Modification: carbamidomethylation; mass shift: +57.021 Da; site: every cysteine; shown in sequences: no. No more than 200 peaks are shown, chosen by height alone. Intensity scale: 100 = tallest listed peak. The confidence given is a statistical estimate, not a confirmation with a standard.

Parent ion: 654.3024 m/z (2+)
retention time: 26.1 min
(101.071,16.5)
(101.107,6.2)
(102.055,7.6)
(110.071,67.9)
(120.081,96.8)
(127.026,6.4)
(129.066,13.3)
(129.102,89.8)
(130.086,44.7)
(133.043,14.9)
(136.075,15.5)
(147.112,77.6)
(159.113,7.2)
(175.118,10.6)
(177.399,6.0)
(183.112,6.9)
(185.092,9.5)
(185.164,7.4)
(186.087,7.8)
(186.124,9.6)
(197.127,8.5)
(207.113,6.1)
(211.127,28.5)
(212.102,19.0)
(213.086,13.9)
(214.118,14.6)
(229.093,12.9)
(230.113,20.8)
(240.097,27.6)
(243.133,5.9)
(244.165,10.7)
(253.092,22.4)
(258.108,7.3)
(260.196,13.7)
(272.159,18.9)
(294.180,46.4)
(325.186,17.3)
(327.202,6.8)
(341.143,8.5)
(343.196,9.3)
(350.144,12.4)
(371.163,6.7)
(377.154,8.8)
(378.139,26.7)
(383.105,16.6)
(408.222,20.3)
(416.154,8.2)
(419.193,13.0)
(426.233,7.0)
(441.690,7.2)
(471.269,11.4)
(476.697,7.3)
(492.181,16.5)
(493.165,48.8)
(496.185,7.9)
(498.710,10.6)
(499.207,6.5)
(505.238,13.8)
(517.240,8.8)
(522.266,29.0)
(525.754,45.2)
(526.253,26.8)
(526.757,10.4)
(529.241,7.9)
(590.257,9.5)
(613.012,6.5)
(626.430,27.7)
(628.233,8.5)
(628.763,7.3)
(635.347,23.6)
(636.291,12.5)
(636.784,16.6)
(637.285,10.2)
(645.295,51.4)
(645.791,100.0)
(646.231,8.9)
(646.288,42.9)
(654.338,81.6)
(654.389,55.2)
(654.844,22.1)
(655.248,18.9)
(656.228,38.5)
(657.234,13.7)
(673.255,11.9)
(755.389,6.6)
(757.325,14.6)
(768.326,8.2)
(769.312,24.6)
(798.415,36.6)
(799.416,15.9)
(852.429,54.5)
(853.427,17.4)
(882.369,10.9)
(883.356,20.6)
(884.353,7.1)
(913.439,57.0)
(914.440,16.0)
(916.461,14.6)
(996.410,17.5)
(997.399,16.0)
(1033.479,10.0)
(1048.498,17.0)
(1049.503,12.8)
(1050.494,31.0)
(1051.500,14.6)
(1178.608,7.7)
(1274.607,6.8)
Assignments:
  101.07 a1
  101.11 imm. K
  102.06 imm. E
  110.07 imm. H
  120.08 imm. F
  129.10 y1-H2O
  130.09 y1-NH3
  136.08 imm. Y
  147.11 y1
  229.09 int. NN
  230.11 a2
  240.10 b2-H2O
  253.09 int. HD
  258.11 b2
  294.18 y2
  377.15 b3-H2O
  378.14 b3-NH3
  408.22 y3
  416.15 int. HDY
  441.69 b7-H2O++
  492.18 b4-H2O
  493.17 b4-NH3
  498.71 b8-H2O++
  499.21 b8-H2O++ 13C
  505.24 y4-NH3
  517.24 y8-NH3++
  522.27 y4
  525.75 y8++
  526.25 y8++ 13C
  526.76 y8++ 13C2
  529.24 int. HDYI
  635.35 y5
  645.30 precursor-H2O++
  645.79 precursor-NH3++
  646.29 precursor-NH3++ 13C
  656.23 b5-NH3
  657.23 b5-NH3 13C
  673.26 b5
  768.33 b6-H2O
  769.31 b6-NH3
  798.42 y6
  799.42 y6 13C
  882.37 b7-H2O
  883.36 b7-NH3
  884.35 b7-NH3 13C
  913.44 y7
  914.44 y7 13C
  996.41 b8-H2O
  997.40 b8-NH3
  1033.48 y8-NH3
  1050.49 y8
  1051.50 y8 13C
Proposed peptide: QEHDYINNFK
Match confidence: 0.99
PTMs: none | Formula: C58H82N16O19 | Error: -3.0 ppm | Bonds covered: 8 of 9 | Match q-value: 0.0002 | Source protein: Microtubule-associated protein RP/EB family member 1-like (LOC116288783, A0A6P8H7L8) | Protein positions: 67-76 | Observed mass: 1306.590 Da | Order not shown by the fragments: Q1-E2

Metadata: Source organism: Actinia fragacea. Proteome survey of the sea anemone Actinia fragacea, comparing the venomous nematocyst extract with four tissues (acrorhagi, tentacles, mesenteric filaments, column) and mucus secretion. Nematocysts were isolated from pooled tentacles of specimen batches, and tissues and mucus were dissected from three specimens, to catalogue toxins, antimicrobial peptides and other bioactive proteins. Sample details: material: nematocysts; extract: SDT buffer protein extract, trypsin digest. Cleaved with trypsin. Spectra from Q Exactive HF.